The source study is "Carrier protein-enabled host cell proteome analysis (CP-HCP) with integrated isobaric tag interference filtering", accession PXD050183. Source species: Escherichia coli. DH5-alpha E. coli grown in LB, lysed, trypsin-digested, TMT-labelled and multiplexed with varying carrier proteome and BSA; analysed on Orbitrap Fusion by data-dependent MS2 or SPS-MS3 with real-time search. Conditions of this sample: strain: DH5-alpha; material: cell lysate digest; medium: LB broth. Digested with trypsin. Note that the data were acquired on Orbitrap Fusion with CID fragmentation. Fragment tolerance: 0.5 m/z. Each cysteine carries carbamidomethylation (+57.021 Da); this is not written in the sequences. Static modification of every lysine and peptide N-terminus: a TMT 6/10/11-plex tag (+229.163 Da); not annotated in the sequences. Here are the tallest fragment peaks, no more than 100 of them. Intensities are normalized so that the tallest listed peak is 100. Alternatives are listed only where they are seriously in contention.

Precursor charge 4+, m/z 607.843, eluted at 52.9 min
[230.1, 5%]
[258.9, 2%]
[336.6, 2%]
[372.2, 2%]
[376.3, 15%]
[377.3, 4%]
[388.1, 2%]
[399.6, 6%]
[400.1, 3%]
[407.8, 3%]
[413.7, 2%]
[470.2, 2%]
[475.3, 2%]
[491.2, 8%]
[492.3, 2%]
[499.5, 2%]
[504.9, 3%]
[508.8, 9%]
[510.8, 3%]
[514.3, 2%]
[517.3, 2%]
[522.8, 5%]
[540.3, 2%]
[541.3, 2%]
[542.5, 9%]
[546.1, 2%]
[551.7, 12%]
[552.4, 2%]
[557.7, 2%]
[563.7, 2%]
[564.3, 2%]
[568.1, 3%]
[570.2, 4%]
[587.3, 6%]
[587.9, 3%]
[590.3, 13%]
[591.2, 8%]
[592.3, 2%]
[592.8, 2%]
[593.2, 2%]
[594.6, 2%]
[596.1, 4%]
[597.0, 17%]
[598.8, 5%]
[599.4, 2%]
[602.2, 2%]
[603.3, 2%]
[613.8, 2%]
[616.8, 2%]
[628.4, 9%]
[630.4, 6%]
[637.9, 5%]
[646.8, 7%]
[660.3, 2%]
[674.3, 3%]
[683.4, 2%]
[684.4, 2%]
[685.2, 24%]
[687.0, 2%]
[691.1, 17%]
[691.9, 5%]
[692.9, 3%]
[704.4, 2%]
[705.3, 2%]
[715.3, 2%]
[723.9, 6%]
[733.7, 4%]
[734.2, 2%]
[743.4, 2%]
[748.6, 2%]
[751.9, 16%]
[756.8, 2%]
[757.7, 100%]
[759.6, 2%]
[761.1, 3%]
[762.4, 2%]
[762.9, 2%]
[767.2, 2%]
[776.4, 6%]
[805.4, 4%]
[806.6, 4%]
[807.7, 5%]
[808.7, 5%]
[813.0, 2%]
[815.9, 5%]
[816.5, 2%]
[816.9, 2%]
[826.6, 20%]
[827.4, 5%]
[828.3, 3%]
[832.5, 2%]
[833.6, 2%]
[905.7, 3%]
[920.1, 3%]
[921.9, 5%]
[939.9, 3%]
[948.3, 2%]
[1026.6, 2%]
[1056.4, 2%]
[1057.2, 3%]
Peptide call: KLNTEETVQEWVDK with a sodium ion in place of a proton (+21.982 Da); the site is not settled
Confidence: 0.90
Protein match: Tyrosine--tRNA ligase (tyrS, P0AGK0)
Position in protein: 90-103
Species: Escherichia coli
Measured neutral mass: 2427.343 Da
Fragment matches: y10²⁺ 757.7, b9²⁺ 751.9, y1 376.3, y3 590.3, y8²⁺ 628.4, y2 491.2, y4 776.4, b7²⁺ 637.9, y1 13C 377.3, b5-H2O 1026.6, y2 13C 492.3